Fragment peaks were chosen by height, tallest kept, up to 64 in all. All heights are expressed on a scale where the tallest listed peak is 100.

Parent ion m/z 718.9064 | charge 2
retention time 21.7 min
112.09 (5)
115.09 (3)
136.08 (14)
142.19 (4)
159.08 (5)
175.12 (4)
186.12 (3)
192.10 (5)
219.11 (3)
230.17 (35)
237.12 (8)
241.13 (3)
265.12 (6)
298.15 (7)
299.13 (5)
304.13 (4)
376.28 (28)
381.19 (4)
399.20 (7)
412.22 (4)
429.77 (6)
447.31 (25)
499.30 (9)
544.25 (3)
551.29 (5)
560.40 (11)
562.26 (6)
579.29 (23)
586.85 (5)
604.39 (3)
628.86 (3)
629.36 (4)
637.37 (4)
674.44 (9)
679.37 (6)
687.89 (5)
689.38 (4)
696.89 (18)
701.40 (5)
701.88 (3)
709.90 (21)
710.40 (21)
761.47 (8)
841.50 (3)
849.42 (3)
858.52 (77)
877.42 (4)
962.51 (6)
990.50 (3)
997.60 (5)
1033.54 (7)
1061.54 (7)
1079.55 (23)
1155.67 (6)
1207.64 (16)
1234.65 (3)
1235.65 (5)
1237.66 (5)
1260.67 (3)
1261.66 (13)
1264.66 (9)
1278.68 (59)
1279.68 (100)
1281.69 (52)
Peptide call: YTGTRPSNLAK(+229.16)
P(correct): 99%
Mods: a TMT 6/10/11-plex tag on K11; Mass error: -0.3 ppm; Matched intensity: 51%; Bonds covered: 8 of 10; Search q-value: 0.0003; Measured neutral mass: 1435.798 Da; Order not fixed by the main ion series: G3-R5
Peak annotations:
| m/z | ion |
|---|---|
| 376.28 | y1 |
| 447.31 | y2 |
| 560.40 | y3 |
| 674.44 | y4 |
| 761.47 | y5 |
| 858.52 | y6 |
| 429.77 | y6 2+ |
| 586.85 | y9 2+ |
| 637.37 | y10 2+ |
| 265.12 | b2 |
| 579.29 | b5 |
| 877.42 | b8 |
| 990.50 | b9 |
| 1061.54 | b10 |
| 841.50 | y6-NH3 |
| 997.60 | y7-NH3 |
| 499.30 | y7-NH3 2+ |
| 1155.67 | y9-NH3 |
| 628.86 | y10-NH3 2+ |
| 304.13 | b3-H2O |
| 562.26 | b5-NH3 |
| 237.12 | a2 |
| 551.29 | a5 |
| 849.42 | a8 |
| 962.51 | a9 |
| 1033.54 | a10 |
| 709.90 | parent-H2O 2+ |
| 710.40 | parent-NH3 2+ |
| 159.08 | int. TG |
| 299.13 | int. PSN |
| 412.22 | int. PSNL |
| 112.09 | imm R-NH3 |
| 136.08 | imm Y |
| 230.17 | tag ion |
| 629.36 | y10-NH3 2+ 13C |

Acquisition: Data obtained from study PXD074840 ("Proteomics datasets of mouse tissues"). The sample was prepared from Mus musculus. Protein digestion was performed with trypsin. Instrument: Orbitrap Exploris 240, HCD.